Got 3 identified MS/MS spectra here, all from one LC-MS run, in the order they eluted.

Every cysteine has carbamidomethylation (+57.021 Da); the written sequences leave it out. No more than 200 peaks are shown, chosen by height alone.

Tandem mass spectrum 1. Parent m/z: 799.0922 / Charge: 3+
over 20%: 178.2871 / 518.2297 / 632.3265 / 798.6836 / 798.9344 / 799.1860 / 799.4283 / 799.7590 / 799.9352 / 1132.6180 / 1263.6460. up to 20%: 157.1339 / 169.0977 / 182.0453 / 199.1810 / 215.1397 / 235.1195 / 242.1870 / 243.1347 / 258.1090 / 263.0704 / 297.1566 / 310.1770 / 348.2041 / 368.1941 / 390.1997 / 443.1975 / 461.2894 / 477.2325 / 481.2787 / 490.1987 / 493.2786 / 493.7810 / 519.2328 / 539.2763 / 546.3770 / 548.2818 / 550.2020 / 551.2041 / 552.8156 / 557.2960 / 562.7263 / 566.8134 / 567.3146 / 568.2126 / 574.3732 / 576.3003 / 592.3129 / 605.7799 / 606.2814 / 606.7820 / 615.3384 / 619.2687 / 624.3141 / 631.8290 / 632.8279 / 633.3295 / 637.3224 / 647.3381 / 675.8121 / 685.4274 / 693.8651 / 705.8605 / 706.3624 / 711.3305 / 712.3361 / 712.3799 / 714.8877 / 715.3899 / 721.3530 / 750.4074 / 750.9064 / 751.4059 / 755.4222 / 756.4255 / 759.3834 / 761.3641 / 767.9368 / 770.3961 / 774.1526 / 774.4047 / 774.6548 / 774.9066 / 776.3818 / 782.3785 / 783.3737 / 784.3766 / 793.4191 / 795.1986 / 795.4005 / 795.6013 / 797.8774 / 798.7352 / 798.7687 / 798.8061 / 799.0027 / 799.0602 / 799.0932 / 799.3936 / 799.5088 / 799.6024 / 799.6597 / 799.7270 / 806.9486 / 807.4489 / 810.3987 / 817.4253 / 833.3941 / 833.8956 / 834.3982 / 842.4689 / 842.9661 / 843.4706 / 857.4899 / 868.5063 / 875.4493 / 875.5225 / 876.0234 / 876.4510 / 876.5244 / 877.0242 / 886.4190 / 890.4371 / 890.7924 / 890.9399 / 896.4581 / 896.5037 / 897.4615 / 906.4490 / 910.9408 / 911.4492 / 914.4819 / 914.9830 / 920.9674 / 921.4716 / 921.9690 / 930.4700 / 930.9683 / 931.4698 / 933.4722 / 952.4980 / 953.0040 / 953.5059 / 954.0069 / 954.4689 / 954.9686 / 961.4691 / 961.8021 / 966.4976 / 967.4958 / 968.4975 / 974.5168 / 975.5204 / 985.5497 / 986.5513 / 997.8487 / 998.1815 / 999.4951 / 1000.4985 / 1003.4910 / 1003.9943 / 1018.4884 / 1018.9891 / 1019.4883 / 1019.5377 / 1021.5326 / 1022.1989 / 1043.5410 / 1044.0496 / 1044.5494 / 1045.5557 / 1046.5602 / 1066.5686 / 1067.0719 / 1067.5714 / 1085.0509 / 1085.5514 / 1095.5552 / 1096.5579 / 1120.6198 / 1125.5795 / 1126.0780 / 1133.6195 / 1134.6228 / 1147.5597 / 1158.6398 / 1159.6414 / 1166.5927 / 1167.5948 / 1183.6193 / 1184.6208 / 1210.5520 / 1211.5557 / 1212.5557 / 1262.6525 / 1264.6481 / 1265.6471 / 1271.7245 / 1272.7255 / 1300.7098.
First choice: LLPHIPADQFPAQALACELYK
Assignment confidence: 0.99
Close rivals: none in contention
Mass error: +5.9 ppm; Backbone bonds with an ion: 13 of 20; Source protein: Tryptophanase (tnaA, Q8XB34); Observed mass: 2394.255 Da
Assignments: a2 199.1810 | PAQ internal 297.1566 | y2 310.1770 | LPH internal 348.2041 | PAQA internal 368.1941 | b4 461.2894 | PAQAL internal 481.2787 | b9^2+ 493.2786 | b9^2+ iso1 493.7810 | y9-18^2+ 539.2763 | a5 546.3770 | y9^2+ 548.2818 | b10^2+ 566.8134 | b10^2+ iso1 567.3146 | b5 574.3732 | b11^2+ 615.3384 | y11^2+ 632.3265 | y11^2+ iso1 632.8279 | y11^2+ iso2 633.3295 | y12^2+ 705.8605 | y12^2+ iso1 706.3624 | y5 712.3361 | b13^2+ 714.8877 | b13^2+ iso1 715.3899 | b14^2+ 750.4074 | b14^2+ iso1 750.9064 | b14^2+ iso2 751.4059 | y6 783.3737 | y6 iso1 784.3766 | parent-17^3+ 793.4191 | parent^3+ 799.0932 | parent^3+ iso1 799.4283 | b15^2+ 806.9486 | b15^2+ iso1 807.4489 | b16^2+ 842.4689 | b16^2+ iso1 842.9661 | b16^2+ iso2 843.4706 | b8 857.4899 | y7 896.4581 | y7 iso1 897.4615 | y16^2+ 911.4492 | y8 967.4958 | y8 iso1 968.4975 | b9 985.5497 | b9 iso1 986.5513 | b19^2+ 1043.5410 | b19^2+ iso1 1044.0496 | b19^2+ iso2 1044.5494 | y19^2+ 1085.0509 | y19^2+ iso1 1085.5514 | y9 1095.5552 | y9 iso1 1096.5579 | b10 1132.6180 | b10 iso1 1133.6195 | b10 iso2 1134.6228 | y10 1166.5927 | y10 iso1 1167.5948 | y11 1263.6460 | y11 iso1 1264.6481 | y11 iso2 1265.6471 | b12 1300.7098

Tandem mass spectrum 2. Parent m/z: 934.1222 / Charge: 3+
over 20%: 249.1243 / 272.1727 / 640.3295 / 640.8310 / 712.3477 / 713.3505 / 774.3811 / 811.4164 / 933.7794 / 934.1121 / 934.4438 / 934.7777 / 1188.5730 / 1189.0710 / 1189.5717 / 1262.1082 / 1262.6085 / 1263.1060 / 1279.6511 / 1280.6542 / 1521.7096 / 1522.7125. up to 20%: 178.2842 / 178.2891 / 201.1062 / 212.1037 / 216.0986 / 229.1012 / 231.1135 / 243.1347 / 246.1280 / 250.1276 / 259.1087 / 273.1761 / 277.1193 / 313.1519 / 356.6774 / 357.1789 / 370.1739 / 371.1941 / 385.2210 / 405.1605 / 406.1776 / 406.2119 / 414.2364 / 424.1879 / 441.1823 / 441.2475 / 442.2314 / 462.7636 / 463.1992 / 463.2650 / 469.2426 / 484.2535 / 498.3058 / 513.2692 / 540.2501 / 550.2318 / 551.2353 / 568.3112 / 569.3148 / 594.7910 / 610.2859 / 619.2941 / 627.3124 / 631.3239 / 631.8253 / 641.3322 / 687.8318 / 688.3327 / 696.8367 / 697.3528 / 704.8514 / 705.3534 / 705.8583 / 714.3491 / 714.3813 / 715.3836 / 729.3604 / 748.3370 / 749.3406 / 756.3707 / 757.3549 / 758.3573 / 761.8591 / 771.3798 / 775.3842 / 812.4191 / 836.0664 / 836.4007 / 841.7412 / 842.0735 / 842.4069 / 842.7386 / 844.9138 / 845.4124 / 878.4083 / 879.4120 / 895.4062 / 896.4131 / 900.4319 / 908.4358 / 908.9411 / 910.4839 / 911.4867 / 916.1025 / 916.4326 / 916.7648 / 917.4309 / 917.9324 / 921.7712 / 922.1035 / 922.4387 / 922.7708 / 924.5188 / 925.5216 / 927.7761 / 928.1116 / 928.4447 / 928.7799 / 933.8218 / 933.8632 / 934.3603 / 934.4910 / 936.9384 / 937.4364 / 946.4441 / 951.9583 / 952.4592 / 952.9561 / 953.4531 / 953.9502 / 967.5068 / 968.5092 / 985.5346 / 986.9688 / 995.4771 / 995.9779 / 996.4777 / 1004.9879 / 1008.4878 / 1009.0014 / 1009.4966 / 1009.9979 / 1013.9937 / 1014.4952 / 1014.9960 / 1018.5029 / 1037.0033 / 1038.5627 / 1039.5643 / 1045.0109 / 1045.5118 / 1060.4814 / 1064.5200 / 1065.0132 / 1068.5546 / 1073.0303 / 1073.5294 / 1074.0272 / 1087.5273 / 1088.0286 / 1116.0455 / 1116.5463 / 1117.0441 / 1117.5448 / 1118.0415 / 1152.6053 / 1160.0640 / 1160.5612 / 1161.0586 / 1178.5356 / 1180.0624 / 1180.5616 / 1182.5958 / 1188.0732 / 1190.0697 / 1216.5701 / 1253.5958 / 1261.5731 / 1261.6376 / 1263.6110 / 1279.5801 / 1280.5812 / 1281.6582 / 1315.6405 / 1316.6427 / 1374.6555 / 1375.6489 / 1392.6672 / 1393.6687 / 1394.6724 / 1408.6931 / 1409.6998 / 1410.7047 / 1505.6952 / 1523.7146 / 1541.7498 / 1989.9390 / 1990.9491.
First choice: AGIEAANFPFCTIEPNTGVVPMPDPR
Assignment confidence: 0.99
Close rivals: none in contention
Mass error: +3.1 ppm; Backbone bonds with an ion: 18 of 25; Source protein: Ribosome-binding ATPase YchF (ychF, P0ABU3); Observed mass: 2799.345 Da
Assignments: PM-28 internal 201.1062 | PN internal 212.1037 | NT internal 216.0986 | PM internal 229.1012 | IE internal 243.1347 | y2 272.1727 | y2 iso1 273.1761 | PNT internal 313.1519 | y6^2+ 356.6774 | y6^2+ iso1 357.1789 | y3-17 370.1739 | b4 371.1941 | PFC internal 405.1605 | y7^2+ 406.2119 | a5 414.2364 | PMPD internal 441.1823 | b5 442.2314 | PNTGV internal 469.2426 | y4 484.2535 | b6 513.2692 | PNTGVV internal 568.3112 | PNTGVV internal iso1 569.3148 | b7-17 610.2859 | PFCTI internal 619.2941 | b7 627.3124 | y12-18^2+ 631.3239 | y12-18^2+ iso1 631.8253 | y12^2+ 640.3295 | y12^2+ iso1 640.8310 | y12^2+ iso2 641.3322 | y13^2+ 704.8514 | y13^2+ iso1 705.3534 | y13^2+ iso2 705.8583 | y6 712.3477 | y6 iso1 713.3505 | y6 iso2 714.3491 | PFCTIE internal 748.3370 | PFCTIE internal iso1 749.3406 | b8-18 756.3707 | b8-17 757.3549 | b8-17 iso1 758.3573 | b8 774.3811 | b8 iso1 775.3842 | y7 811.4164 | y7 iso1 812.4191 | y8 910.4839 | y8 iso1 911.4867 | parent-18^3+ 928.1116 | parent-18^3+ iso1 928.4447 | parent-18^3+ iso2 928.7799 | y9 967.5068 | y9 iso1 968.5092 | y18-18^2+ 1004.9879 | y18^2+ 1013.9937 | y18^2+ iso1 1014.4952 | y18^2+ iso2 1014.9960 | b10 1018.5029 | y10 1068.5546 | y19^2+ 1087.5273 | y19^2+ iso1 1088.0286 | b11 1178.5356 | y21^2+ 1180.0624 | y21^2+ iso1 1180.5616 | y11 1182.5958 | b12-18 1261.5731 | y12-18 1261.6376 | b12 1279.5801 | y12 1279.6511 | b12 iso1 1280.5812 | y12 iso1 1280.6542 | y12 iso2 1281.6582 | b13-18 1374.6555 | b13-18 iso1 1375.6489 | b13 1392.6672 | b13 iso1 1393.6687 | b13 iso2 1394.6724 | y13 1408.6931 | y13 iso1 1409.6998 | y13 iso2 1410.7047 | b14 1521.7096 | b14 iso1 1522.7125 | b14 iso2 1523.7146 | b19 1989.9390 | b19 iso1 1990.9491

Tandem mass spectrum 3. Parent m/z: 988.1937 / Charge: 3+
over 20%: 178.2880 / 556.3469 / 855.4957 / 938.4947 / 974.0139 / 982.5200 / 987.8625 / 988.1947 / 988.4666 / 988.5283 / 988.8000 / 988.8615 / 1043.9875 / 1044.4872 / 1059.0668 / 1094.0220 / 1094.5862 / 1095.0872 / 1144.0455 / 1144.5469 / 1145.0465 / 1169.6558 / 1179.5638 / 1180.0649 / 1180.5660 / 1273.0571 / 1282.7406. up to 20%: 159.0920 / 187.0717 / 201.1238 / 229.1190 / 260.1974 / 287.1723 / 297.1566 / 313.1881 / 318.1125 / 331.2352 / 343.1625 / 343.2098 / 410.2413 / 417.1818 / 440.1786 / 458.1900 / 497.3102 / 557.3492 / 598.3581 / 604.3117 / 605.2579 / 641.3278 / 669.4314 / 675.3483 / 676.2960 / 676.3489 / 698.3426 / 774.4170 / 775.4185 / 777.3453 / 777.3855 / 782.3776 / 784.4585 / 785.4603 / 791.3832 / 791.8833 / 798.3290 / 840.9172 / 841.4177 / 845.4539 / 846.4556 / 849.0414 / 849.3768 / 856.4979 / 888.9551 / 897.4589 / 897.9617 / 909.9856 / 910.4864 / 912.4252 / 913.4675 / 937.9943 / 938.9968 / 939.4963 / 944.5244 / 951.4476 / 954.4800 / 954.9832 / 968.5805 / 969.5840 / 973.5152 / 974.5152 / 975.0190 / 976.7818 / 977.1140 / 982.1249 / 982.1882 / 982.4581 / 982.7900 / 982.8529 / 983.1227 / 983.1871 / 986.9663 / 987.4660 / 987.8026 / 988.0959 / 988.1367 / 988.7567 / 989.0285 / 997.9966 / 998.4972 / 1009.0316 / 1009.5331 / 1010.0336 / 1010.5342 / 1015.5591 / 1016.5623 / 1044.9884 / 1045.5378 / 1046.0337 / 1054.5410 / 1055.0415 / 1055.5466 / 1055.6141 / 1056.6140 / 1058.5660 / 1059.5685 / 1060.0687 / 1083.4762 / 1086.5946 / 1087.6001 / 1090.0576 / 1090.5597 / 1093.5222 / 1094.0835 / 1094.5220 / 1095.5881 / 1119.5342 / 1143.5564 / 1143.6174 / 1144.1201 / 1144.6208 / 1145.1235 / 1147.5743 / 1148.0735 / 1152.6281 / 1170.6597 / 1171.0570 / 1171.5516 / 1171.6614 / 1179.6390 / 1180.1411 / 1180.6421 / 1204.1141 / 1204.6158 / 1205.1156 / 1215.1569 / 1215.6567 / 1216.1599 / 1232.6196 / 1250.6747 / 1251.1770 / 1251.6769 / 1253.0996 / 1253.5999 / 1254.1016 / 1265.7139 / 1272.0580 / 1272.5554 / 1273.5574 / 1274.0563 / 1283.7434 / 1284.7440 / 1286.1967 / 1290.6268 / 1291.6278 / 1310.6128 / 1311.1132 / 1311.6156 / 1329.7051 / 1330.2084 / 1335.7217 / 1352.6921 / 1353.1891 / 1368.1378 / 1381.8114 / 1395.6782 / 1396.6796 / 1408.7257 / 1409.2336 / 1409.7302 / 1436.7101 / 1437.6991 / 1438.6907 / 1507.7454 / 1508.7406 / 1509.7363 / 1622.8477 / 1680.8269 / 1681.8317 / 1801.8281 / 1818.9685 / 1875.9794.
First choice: TGKPITPEAENAADWVLNSLADLPQAIK
Assignment confidence: 0.98
Close rivals: none in contention
Mass error: +4.9 ppm; Backbone bonds with an ion: 16 of 27; Source protein: D-glycero-beta-D-manno-heptose-1,7-bisphosphate 7-phosphatase (gmhB, P63229); Observed mass: 2961.559 Da
Assignments: imm W 159.0920 | y2 260.1974 | b3 287.1723 | PQA internal 297.1566 | QAI internal 313.1881 | y3 331.2352 | LPQA internal 410.2413 | b5 497.3102 | y5 556.3469 | y5 iso1 557.3492 | b6 598.3581 | y6 669.4314 | b14^2+ 698.3426 | b15-18^2+ 782.3776 | y7 784.4585 | y7 iso1 785.4603 | b15^2+ 791.3832 | b15^2+ iso1 791.8833 | b16^2+ 840.9172 | b16^2+ iso1 841.4177 | y8 855.4957 | y8 iso1 856.4979 | b17^2+ 897.4589 | b17^2+ iso1 897.9617 | b18^2+ 954.4800 | b18^2+ iso1 954.9832 | y9 968.5805 | y9 iso1 969.5840 | parent-18^3+ 982.1882 | parent-17^3+ 982.5200 | parent-17^3+ iso1 982.8529 | parent-17^3+ iso2 983.1871 | parent^3+ 988.1947 | parent^3+ iso1 988.5283 | parent^3+ iso2 988.8615 | b19^2+ 997.9966 | b19^2+ iso1 998.4972 | b20-18^2+ 1045.5378 | b20-18^2+ iso1 1046.0337 | b20^2+ 1054.5410 | b20^2+ iso1 1055.0415 | b20^2+ iso2 1055.5466 | y10 1055.6141 | y10 iso1 1056.6140 | b21^2+ 1090.0576 | b21^2+ iso1 1090.5597 | b22^2+ 1147.5743 | b22^2+ iso1 1148.0735 | y11-17 1152.6281 | y11 1169.6558 | y11 iso1 1170.6597 | y11 iso2 1171.6614 | b23^2+ 1204.1141 | b23^2+ iso1 1204.6158 | b23^2+ iso2 1205.1156 | y12-17 1265.7139 | y12 1282.7406 | y12 iso1 1283.7434 | y12 iso2 1284.7440 | y25-18^2+ 1329.7051 | y25-18^2+ iso1 1330.2084 | y13 1381.8114 | b14 1395.6782 | b14 iso1 1396.6796 | b27^2+ 1408.7257 | b27^2+ iso1 1409.2336 | b27^2+ iso2 1409.7302 | b16 1680.8269 | b16 iso1 1681.8317

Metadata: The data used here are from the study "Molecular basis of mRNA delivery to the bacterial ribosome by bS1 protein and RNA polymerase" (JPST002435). Species: Escherichia coli. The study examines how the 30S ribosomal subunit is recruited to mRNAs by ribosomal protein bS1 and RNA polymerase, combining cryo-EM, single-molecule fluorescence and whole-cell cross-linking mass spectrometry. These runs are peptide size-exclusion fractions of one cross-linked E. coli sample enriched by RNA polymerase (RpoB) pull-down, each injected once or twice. Whole-cell cross-linking of E. coli, RpoB pull-down, digestion, peptide size-exclusion chromatography fractionation; LC-MS/MS on Orbitrap Fusion Lumos. Sample details: fraction: peptide SEC fraction 7. Digest: trypsin. MS instrument: Orbitrap Fusion Lumos | fragmentation: HCD.